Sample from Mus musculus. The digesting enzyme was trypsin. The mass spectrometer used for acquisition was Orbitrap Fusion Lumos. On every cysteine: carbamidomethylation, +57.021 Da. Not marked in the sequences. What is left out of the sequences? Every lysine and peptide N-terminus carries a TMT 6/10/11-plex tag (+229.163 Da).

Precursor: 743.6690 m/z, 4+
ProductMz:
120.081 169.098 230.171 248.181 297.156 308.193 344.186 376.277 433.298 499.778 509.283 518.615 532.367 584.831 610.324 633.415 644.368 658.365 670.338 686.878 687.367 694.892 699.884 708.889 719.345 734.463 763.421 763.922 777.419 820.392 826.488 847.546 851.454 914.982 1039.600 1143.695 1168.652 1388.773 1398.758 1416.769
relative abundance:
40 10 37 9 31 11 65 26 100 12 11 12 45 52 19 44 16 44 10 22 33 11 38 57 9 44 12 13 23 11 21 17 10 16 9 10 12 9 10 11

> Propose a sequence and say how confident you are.
#1 DRADLPTLGFTHFQPAQLTTVGK (confidence 99%)

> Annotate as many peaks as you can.
120.081 = Imm-F; 169.098 = internal-PA; 230.171 = intact tag; 297.156 = internal-QPA; 344.186 = b4(2+); 376.277 = y1; 433.298 = y2; 499.778 = b7(2+); 518.615 = b12(3+); 532.367 = y3; 584.831 = b9(2+); 610.324 = b14(3+); 633.415 = y4; 658.365 = b10(2+); 670.338 = b4-17; 687.367 = b4; 699.884 = b11-18(2+); 708.889 = b11(2+); 734.463 = y5; 777.419 = b12(2+); 847.546 = y6; 914.982 = b14(2+); 1143.695 = y9; 1168.652 = b9; 1388.773 = a11; 1398.758 = b11-18; 1416.769 = b11

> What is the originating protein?
Adenylosuccinate lyase (Adsl, P54822), residues 148 to 170.

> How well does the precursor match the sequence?
We calculate m/z 743.6656, so the error is +4.6 ppm.

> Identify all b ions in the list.
b4, b7, b9, b10, b11, b12 and b14.

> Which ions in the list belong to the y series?
y1, y2, y3, y4, y5, y6 and y9.